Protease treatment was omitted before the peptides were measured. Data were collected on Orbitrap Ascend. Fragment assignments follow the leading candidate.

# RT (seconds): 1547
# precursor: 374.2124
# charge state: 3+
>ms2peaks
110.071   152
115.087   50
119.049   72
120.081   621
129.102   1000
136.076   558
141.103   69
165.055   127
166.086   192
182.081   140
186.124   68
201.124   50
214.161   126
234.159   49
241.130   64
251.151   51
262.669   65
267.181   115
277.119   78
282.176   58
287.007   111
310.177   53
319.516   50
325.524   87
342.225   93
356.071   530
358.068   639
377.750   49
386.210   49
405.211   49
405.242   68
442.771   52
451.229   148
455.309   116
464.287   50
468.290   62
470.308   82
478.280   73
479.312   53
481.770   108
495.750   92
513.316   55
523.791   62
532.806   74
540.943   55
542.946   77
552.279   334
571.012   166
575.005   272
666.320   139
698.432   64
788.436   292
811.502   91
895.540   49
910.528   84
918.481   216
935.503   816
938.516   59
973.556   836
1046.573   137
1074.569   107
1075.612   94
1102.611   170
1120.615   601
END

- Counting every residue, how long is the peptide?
  The peptide is 9 residues long.

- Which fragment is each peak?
  - 166.086: y1
- 451.229: y3
- 552.279: y4
- 666.320: y5
- 935.503: y7
- 186.124: b2
- 342.225: b3
- 455.309: b4
- 478.280: b8^2+
- 277.119: y2-H2O
- 918.481: y7-NH3
- 1046.573: y8-NH3
- 523.791: y8-NH3^2+
- 405.242: b7-NH3^2+
- 938.516: b8-NH3
- 120.081: Imm-F

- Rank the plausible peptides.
  GKRLNTREF
Estimated probability: 99%
Other contenders: nothing close

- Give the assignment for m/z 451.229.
  You are looking at y3 at m/z 451.229, which corresponds to the last 3 residues (REF), charge 1+.

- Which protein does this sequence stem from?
  Splicing factor 1 (SF1, Q15637), residues 91 to 99.